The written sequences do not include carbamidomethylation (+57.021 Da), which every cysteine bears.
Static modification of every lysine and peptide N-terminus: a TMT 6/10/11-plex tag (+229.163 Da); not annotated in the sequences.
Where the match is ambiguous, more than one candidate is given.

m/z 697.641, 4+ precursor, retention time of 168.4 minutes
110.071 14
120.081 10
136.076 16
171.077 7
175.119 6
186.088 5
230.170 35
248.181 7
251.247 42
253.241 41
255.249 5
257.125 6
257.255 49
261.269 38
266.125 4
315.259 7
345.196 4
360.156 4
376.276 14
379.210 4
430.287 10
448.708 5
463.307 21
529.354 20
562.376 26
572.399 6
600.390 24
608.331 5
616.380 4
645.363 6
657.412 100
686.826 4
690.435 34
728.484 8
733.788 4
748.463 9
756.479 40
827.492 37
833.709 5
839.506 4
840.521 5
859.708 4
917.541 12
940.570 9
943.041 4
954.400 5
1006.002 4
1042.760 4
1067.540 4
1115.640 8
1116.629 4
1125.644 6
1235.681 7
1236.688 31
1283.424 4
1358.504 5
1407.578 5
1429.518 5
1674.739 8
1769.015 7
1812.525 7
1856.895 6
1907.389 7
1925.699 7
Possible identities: {"ISVAGVTSGNVDYVANAIHQVSK": "99%"}
Modifications: only the fixed ones | Theoretical neutral mass: 2786.5332 Da | Matched intensity: 51% | Source protein: Aspartate aminotransferase (MGAL_10B071831, A0A8B6G9A0) | Measured neutral mass: 2786.535 Da | Order not shown by the fragments: I1-S2, T7-A17
Annotated peaks:
m/z 376.276: y1
m/z 463.307: y2
m/z 562.376: y3
m/z 690.435: y4
m/z 827.492: y5
m/z 940.570: y6
m/z 430.287: b2
m/z 529.354: b3
m/z 600.390: b4
m/z 657.412: b5
m/z 756.479: b6
m/z 315.259: a1
m/z 572.399: a4
m/z 728.484: a6
m/z 186.088: AN internal
m/z 257.125: ANA internal
m/z 266.125: HQ internal
m/z 379.210: IHQ internal
m/z 110.071: Imm-H
m/z 136.076: Imm-Y
m/z 230.170: whole tag

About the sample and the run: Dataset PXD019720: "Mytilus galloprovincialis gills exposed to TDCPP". The sample was taken from Mytilus galloprovincialis. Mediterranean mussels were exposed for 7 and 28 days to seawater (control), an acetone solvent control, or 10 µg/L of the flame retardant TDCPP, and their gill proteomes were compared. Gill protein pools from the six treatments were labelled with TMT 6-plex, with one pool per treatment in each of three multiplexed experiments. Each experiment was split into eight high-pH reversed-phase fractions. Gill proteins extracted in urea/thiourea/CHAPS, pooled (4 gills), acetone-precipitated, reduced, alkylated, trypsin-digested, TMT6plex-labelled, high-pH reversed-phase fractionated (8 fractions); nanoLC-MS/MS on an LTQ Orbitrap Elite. Recorded for this sample: run type: fraction series; material: gills; mixed conditions: control, solvent control (acetone) and TDCPP 10 µg/L at 7 and 28 days; extract: high pH reversed-phase peptide fraction; fraction: fraction 7. The peptides result from digestion with trypsin. Source instrument: LTQ Orbitrap Elite.